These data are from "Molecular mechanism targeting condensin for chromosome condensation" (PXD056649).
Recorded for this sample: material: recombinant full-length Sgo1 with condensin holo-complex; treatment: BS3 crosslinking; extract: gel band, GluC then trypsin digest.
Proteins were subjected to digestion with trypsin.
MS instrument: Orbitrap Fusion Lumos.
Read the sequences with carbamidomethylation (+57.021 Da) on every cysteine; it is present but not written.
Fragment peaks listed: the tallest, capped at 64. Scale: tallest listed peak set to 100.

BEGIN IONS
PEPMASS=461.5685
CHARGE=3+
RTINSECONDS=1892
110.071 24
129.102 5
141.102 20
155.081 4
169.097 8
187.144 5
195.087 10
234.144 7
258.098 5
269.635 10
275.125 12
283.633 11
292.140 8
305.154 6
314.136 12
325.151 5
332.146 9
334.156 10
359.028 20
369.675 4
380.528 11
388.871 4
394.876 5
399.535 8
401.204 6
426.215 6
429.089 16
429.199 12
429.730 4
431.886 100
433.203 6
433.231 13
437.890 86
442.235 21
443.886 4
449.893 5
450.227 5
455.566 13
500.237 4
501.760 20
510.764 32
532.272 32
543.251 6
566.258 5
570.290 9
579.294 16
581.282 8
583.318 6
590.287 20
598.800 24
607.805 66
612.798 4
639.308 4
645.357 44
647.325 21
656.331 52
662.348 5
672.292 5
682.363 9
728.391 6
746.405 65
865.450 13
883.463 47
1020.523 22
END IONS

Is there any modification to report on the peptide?
Modifications to report: none.

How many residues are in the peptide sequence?
12 residues in total.

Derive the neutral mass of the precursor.
Computed: 1381.684 Da. Method: (m/z − 1.00728) × 3.

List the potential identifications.
APGHHHTLVREE, 0.99

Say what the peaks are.
110.071 → imm H
141.102 → a2
155.081 → int. PG
169.097 → b2
195.087 → int. GH
275.125 → int. HH
292.140 → int. PGH
332.146 → int. GHH
369.675 → b7++
426.215 → b8++
429.199 → int. PGHH
433.203 → y3
433.231 → y7-H2O++
437.890 → y11+++
442.235 → y7++
455.566 → precursor-H2O+++
500.237 → b5
501.760 → y8-H2O++
510.764 → y8++
532.272 → y4
566.258 → int. PGHHH
570.290 → y9-H2O++
579.294 → y9++
598.800 → y10-H2O++
607.805 → y10++
645.357 → y5
647.325 → y11-H2O++
656.331 → y11++
728.391 → y6-H2O
746.405 → y6
865.450 → y7-H2O
883.463 → y7
1020.523 → y8